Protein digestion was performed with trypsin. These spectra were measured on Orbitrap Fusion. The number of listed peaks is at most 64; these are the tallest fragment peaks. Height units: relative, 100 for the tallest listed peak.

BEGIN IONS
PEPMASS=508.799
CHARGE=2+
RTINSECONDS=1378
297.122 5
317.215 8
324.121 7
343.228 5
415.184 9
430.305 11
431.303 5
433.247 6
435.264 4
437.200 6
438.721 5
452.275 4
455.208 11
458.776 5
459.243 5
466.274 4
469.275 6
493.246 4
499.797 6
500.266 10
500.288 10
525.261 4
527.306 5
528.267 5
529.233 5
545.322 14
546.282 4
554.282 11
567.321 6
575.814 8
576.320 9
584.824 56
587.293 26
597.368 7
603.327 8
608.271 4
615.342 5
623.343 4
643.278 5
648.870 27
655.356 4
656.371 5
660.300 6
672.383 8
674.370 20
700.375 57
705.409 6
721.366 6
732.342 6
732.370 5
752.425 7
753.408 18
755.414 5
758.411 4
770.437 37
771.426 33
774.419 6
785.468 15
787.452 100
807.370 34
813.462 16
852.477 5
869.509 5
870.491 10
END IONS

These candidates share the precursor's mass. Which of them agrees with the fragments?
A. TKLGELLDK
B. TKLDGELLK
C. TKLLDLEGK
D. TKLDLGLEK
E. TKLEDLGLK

Answer: E

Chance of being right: 99%
Annotated peaks: 317.215: y3, 343.228: b3, 430.305: y4, 499.797: precursor-H2O 2+, 500.288: precursor-NH3 2+, 527.306: y5-H2O, 545.322: y5, 587.293: b5, 656.371: y6-H2O, 672.383: a6, 674.370: y6, 700.375: b6, 770.437: y7-NH3, 787.452: y7, 852.477: b8-H2O, 870.491: b8